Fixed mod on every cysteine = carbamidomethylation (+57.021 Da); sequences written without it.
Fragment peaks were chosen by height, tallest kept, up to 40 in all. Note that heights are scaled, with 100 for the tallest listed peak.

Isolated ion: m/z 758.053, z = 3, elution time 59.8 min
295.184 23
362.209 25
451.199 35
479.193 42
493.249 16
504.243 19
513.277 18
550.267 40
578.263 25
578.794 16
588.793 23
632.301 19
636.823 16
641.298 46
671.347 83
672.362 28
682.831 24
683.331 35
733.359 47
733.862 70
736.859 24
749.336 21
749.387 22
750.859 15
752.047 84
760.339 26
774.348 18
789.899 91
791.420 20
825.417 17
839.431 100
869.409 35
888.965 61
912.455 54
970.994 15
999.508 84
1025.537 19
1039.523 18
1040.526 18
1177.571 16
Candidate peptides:
1) QFGYVVLTTSHGILDHEEAR, probability 0.99
Modifications: none
Chemical formula: C101H154N28O32
Monoisotopic mass: 2271.1284 Da
Intensity explained: 57%
Bonds covered: 11 of 19
Measured neutral mass: 2271.137 Da
Assignments:
295.184 23 ?
362.209 25 internal-YVV
451.199 35 ?
479.193 42 b4-NH3+
493.249 16 ?
504.243 19 y4+
513.277 18 ?
550.267 40 ?
578.263 25 b5-NH3+
578.794 16 ?
588.793 23 y10++
632.301 19 y11++
636.823 16 b12-H2O++
641.298 46 y5+
671.347 83 ?
672.362 28 ?
682.831 24 y12++
683.331 35 y12++ isotope
733.359 47 y13++
733.862 70 y13++ isotope
736.859 24 ?
749.336 21 ?
749.387 22 ?
750.859 15 ?
752.047 84 precursor-H2O+++
760.339 26 ?
774.348 18 ?
789.899 91 y14++
791.420 20 ?
825.417 17 ?
839.431 100 y15++
869.409 35 y7+
888.965 61 y16++
912.455 54 ?
970.994 15 ?
999.508 84 ?
1025.537 19 ?
1039.523 18 y9+
1040.526 18 b19-H2O++
1177.571 16 ?

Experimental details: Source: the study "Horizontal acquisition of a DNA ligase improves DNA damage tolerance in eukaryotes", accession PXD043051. Sampled organism(s): Adineta vaga. Conditions of this sample: material: whole animal soluble protein extract. Digestion enzyme: trypsin. The instrument used was timsTOF Pro.